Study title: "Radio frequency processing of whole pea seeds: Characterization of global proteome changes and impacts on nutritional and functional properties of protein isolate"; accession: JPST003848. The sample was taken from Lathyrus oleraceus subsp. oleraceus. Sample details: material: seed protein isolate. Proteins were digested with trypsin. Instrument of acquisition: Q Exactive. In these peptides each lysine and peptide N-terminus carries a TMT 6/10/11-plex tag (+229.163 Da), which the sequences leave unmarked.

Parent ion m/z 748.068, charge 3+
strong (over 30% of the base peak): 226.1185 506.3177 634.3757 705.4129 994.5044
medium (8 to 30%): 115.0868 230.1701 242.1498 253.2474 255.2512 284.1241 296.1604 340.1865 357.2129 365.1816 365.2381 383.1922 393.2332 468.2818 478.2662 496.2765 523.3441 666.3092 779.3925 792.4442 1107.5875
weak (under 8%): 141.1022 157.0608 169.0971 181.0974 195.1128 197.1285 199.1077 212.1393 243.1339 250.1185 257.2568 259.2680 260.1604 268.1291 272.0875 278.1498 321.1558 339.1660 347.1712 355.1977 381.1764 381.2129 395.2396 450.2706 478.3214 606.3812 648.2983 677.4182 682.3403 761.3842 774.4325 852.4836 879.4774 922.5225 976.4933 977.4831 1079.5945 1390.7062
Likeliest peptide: YLQASSDIPADPPTSLPQI
ID confidence: 0.99
Modifications: only the fixed ones
Formula: C98[13C]4H161N22[15N]O33
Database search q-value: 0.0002
Protein: Glucose-6-phosphate isomerase (KIW84_011990, A0A9D5BGD5)
Order not shown by the fragments: P9-D11, P12-L16, Q18-I19
Fragment annotation:
260.16: y2
357.21: y3
852.48: y8
393.23: b1
506.32: b2
634.38: b3
705.41: b4
792.44: b5
879.48: b6
994.50: b7
1107.59: b8
1390.71: b11
242.15: y2-H2O
243.13: y2-NH3
340.19: y3-NH3
774.43: b5-H2O
976.49: b7-H2O
977.48: b7-NH3
365.24: a1
478.32: a2
606.38: a3
677.42: a4
1079.59: a8
141.10: internal PA-CO
169.10: internal PA
181.10: internal PT-H2O
195.11: internal PP
199.11: internal PT
226.12: internal PQ
278.15: internal PPT-H2O
284.12: internal PAD
296.16: internal PPT
381.18: internal PADP
383.19: internal PPTS
496.28: internal PPTSL
230.17: intact tag